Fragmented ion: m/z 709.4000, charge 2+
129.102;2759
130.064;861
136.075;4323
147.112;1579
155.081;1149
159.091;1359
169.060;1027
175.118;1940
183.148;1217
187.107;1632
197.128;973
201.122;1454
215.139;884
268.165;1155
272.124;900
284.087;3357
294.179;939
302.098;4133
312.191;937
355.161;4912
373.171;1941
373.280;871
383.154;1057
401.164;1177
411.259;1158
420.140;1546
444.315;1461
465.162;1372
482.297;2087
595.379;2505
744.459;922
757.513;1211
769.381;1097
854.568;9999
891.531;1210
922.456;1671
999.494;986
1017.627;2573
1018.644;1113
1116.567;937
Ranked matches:
1) EGDVYPTLVALLK (0.99)
PTMs: none | Molecular formula: C66H108N14O20 | Calculated monoisotopic mass: 1416.7864 Da | Precursor error: -0.7 ppm | Bond coverage: 7 of 12 | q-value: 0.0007 | Measured neutral mass: 1416.785 Da
Annotation:
* 147.112 = y(1)+ +K
* 373.280 = y(3)+ +LL
* 444.315 = y(4)+ +A
* 757.513 = y(7)+ +TLV
* 854.568 = y(8)+ +P
* 1017.627 = y(9)+ +Y
* 302.098 = b(3)+ +EGD
* 401.164 = b(4)+ +V
* 129.102 = y(1)-H2O+
* 169.060 = b(2)-H2O+
* 284.087 = b(3)-H2O+
* 383.154 = b(4)-H2O+
* 373.171 = a(4)+
* 197.128 = int(TL-H2O)
* 215.139 = int(TL)
* 272.124 = int(GDV)
* 294.179 = int(PTL-H2O)
* 312.191 = int(PTL)
* 411.259 = int(PTLV)
* 482.297 = int(PTLVA)
* 595.379 = int(PTLVAL)
* 136.075 = Imm-Y

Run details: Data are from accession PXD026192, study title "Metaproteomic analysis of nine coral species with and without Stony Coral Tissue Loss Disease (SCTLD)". Proteins were subjected to digestion with trypsin. The experiment used Orbitrap Fusion Lumos as its mass spectrometer.